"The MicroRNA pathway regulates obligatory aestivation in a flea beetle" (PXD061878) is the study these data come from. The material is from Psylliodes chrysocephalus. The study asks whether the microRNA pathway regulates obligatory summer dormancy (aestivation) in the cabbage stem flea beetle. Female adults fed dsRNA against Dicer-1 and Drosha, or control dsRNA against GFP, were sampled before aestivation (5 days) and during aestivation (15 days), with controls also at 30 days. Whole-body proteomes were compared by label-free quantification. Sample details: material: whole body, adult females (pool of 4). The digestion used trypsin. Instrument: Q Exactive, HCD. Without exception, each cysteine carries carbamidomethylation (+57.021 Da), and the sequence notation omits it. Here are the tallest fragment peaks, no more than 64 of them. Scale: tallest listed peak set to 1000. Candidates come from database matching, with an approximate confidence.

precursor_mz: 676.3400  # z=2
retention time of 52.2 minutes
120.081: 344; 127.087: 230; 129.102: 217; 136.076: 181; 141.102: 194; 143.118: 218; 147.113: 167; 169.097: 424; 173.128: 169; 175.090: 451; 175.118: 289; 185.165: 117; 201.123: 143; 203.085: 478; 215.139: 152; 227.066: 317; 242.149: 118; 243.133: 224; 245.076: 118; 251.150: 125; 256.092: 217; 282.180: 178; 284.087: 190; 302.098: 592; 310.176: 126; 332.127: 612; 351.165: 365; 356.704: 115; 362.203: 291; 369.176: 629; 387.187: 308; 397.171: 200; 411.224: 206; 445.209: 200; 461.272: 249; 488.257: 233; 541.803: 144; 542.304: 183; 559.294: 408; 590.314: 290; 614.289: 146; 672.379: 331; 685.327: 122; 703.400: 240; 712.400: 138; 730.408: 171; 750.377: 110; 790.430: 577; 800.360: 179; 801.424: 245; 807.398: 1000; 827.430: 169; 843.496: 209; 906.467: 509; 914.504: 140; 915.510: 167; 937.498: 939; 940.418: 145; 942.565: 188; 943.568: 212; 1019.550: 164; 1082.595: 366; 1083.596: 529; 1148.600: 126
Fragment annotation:
- y1 +K, 147.113
- y3 +NT, 362.203
- y4 +V, 461.272
- y5 +E, 590.314
- y6 +I, 703.400
- y7 +S, 790.430
- y8 +F, 937.498
- b2 +ED, 245.076
- b3 +G, 302.098
- y1-H2O, 129.102
- b2-H2O, 227.066
- b3-H2O, 284.087
- b4-H2O, 397.171
- imm F, 120.081
Peptide call: EDGIFSIEVNTK
Confidence: 99%
PTMs: none
Monoisotopic mass: 1350.6667 Da
Error: -0.9 ppm
Share of listed intensity explained: 27%
Cleavages seen: 9 of 11
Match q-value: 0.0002
Protein match: GMP synthase (glutamine-hydrolyzing) (PSYICH_LOCUS12116, A0A9P0D1R1)
Species: Psylliodes chrysocephalus
Residues the ladder does not order: E1-D2, N10-T11
Probably mixed in: KISSVQSIVPALELANAQR, charge 3, m/z 675.39; its peaks: y1 175.118, y4 488.257, y5 559.294, y6 672.379, b7 730.408, y7 801.424, b8 843.496, y8 914.504, b9 942.565, y10 1082.595